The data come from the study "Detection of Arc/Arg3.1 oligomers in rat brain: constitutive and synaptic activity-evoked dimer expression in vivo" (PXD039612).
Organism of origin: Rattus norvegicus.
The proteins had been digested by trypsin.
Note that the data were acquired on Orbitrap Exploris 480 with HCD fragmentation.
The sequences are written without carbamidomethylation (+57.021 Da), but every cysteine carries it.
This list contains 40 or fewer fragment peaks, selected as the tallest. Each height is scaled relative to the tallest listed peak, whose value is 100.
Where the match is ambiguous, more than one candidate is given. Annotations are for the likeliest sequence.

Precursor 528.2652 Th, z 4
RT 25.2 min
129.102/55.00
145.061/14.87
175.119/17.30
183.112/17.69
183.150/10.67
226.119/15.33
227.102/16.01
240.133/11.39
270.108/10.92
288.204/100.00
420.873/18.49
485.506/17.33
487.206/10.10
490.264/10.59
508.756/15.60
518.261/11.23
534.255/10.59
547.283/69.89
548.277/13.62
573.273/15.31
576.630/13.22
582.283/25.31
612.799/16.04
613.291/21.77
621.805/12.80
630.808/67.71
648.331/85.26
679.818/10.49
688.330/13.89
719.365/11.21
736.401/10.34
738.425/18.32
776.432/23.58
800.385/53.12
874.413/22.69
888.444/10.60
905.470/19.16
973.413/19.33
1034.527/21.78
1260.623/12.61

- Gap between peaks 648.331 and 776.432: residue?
  The gap is 128.101, which matches lysine (K), residue mass 128.095.

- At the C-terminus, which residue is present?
  It is arginine (R).

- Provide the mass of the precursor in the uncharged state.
  It is 2109.032 Da, since (m/z − 1.00728) × 4 gives that value.

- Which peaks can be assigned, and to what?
  175.119 y(1), 288.204 y(2), 490.264 y(4), 547.283 y(5), 648.331 y(6), 776.432 y(7), 905.470 y(8), 1034.527 y(9), 582.283 y(10)^2, 1260.623 y(11), 630.808 y(11)^2, 420.873 y(11)^3, 800.385 y(14)^2, 576.630 y(15)^3, 270.108 b(3), 736.401 b(7), 888.444 y(8)-NH3, 508.756 y(9)-H2O^2, 573.273 y(10)-H2O^2, 621.805 y(11)-H2O^2, 719.365 b(7)-NH3, 145.061 a(2), 226.119 int. PQ, 227.102 int. PE

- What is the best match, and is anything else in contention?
  DGPLKPQNPEEEKTGSDLR
Est. probability: 99%

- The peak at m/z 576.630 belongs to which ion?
  m/z 576.630 represents y(15)^3, namely the last 15 residues (KPQNPEEEKTGSDLR), charge 3+.

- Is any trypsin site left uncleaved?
  1 skipped, after K13.

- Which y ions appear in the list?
  y1, y2, y4, y5, y6, y7, y8, y9, y10, y11, y14 and y15.